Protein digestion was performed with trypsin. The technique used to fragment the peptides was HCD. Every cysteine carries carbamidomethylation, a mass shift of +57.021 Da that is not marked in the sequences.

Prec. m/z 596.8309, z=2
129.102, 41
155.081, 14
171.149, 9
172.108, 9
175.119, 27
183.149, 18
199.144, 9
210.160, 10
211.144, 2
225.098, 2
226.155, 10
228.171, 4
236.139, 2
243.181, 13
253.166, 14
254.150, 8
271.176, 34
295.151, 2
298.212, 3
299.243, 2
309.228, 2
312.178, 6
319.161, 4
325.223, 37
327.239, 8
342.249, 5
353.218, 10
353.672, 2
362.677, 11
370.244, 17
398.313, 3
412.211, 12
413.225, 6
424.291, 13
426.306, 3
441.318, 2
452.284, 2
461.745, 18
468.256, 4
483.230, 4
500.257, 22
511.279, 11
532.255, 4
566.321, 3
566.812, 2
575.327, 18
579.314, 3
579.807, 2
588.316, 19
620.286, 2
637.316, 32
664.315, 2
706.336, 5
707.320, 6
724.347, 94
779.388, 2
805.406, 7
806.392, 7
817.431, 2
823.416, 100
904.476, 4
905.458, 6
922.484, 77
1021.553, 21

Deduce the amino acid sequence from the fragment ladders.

From precursor m/z 596.8309 and charge 2+, the neutral mass comes to 1191.647 Da.

We read the y series from the C-terminus, starting from water plus a proton (19.018):
y1 175.119: +156.101 = R
y2 312.178: +137.059 = H
y3 413.225: +101.047 = T
y4 500.257: +87.032 = S
y5 637.316: +137.059 = H
y6 724.347: +87.031 = S
y7 823.416: +99.069 = V
y8 922.484: +99.068 = V
y9 1021.553: +99.069 = V
The gap from the last y ion to the whole peptide (MH+) is 171.10, which corresponds to K with the terminal +43.01

b series, N-terminal end first, starting from the mass of a proton (1.007):
b1 172.108: +171.101 = K with the terminal +43.01
b2 271.176: +99.068 = V
b3 370.244: +99.068 = V

The peptide assignment is [Carbamyl]-KVVVSHSTHR, for which the calculated mass is 1191.647 Da.

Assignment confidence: 0.99
Peak identities: 171.149 [internal-VV-28], 172.108 [b1], 175.119 [y1], 199.144 [internal-VV], 225.098 [internal-SH], 243.181 [a2], 253.166 [b2-18], 254.150 [b2-17], 271.176 [b2], 295.151 [y2-17], 298.212 [internal-VVV], 312.178 [y2], 319.161 [y5(2+)], 342.249 [a3], 353.218 [b3-17], 353.672 [y6-18(2+)], 362.677 [y6(2+)], 370.244 [b3], 412.211 [y7(2+)], 413.225 [y3], 452.284 [b4-17], 461.745 [y8(2+)], 483.230 [y4-17], 500.257 [y4], 511.279 [y9(2+)], 588.316 [p-17(2+)], 620.286 [y5-17], 637.316 [y5], 706.336 [y6-18], 707.320 [y6-17], 724.347 [y6], 805.406 [y7-18], 806.392 [y7-17], 823.416 [y7], 904.476 [y8-18], 905.458 [y8-17], 922.484 [y8], 1021.553 [y9]